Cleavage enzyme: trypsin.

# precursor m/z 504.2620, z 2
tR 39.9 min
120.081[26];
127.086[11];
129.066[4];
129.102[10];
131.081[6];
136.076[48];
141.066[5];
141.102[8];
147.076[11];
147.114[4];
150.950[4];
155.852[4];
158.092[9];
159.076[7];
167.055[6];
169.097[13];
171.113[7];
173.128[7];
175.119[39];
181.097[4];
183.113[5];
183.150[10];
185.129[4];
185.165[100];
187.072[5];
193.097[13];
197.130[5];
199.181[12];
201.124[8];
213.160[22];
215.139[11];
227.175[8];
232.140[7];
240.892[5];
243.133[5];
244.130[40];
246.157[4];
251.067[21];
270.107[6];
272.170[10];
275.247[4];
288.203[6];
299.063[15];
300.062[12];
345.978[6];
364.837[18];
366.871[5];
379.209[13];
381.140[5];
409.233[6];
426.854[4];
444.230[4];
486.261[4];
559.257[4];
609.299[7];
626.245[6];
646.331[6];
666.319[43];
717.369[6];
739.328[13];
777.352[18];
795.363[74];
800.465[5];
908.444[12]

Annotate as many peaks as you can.
imm F = 120.081; int GT-CO = 131.081; int GT-H2O = 141.066; y1-NH3 = 158.092; int GT = 159.076; y1 = 175.119; a2 = 185.165; int EG = 187.072; b2 = 213.160; int IE-CO = 215.139; y2 = 232.140; int IE = 243.133; y3 = 379.209; y5 = 609.299; y6 = 666.319; y7-H2O = 777.352; y7 = 795.363; y8 = 908.444

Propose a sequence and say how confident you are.
VIEGTEFGR
Confidence: very high, 99%

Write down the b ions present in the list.
b2.

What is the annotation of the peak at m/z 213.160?
The signal at m/z 213.160 is annotated b2: the first 2 residues (VI), charge 1+.